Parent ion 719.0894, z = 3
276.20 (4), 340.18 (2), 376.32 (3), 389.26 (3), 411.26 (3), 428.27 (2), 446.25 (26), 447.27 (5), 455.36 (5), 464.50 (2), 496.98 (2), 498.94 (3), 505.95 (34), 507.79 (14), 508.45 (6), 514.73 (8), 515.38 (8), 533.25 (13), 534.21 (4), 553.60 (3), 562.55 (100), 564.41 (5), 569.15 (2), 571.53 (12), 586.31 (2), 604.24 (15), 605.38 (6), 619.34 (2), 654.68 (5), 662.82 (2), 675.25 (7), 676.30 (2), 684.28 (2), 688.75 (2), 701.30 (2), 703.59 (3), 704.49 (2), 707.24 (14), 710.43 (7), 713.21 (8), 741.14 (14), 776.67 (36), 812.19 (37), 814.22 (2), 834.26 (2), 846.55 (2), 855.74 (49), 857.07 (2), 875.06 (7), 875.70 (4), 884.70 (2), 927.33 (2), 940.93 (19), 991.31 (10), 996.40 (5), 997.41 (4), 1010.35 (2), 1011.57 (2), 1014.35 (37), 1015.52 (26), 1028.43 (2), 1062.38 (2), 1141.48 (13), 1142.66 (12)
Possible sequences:
1. [+229.1629]-LTTPATLTLPEIAASGLTR [very strong, 99%]
Mods: a TMT 6/10/11-plex tag on the N-terminus | Chemical formula: C93[13C]4H168N23[15N]O30 | Mass error: +0.0 ppm | Share of listed intensity explained: 74% | Bond coverage: 9 of 18 | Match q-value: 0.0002 | Protein match: Protein rogdi homolog (Rogdi, Q3TDK6) | Taxon: Mus musculus | Precursor neutral mass: 2154.246 Da | Residues the ladder does not order: L1-T8, P10-I12
Peak labels:
m/z 276.20: y2
m/z 389.26: y3
m/z 446.25: y4
m/z 447.27: y4 13C
m/z 507.79: y10++
m/z 533.25: y5
m/z 534.21: y5 13C
m/z 562.55: b9-H2O++
m/z 564.41: y11++
m/z 571.53: b9++
m/z 586.31: y6-H2O
m/z 604.24: y6
m/z 605.38: y6 13C
m/z 675.25: y7
m/z 676.30: y7 13C
m/z 741.14: b12++
m/z 776.67: b13++
m/z 812.19: b14++
m/z 855.74: b15++
m/z 875.06: b16-H2O++
m/z 940.93: b17++
m/z 991.31: b18++
m/z 996.40: y10-H2O
m/z 997.41: y10-H2O 13C
m/z 1014.35: y10
m/z 1015.52: y10 13C
m/z 1141.48: b9

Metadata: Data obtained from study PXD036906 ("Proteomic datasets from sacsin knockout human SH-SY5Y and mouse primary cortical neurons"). The sample comes from Mus musculus. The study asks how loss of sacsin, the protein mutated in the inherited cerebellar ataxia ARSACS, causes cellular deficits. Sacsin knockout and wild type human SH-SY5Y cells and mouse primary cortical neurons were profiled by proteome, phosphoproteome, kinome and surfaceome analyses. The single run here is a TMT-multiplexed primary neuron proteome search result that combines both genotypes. The digestion used trypsin. The peptide ions were fragmented by CID. Fragment m/z values are accurate only to about 0.5.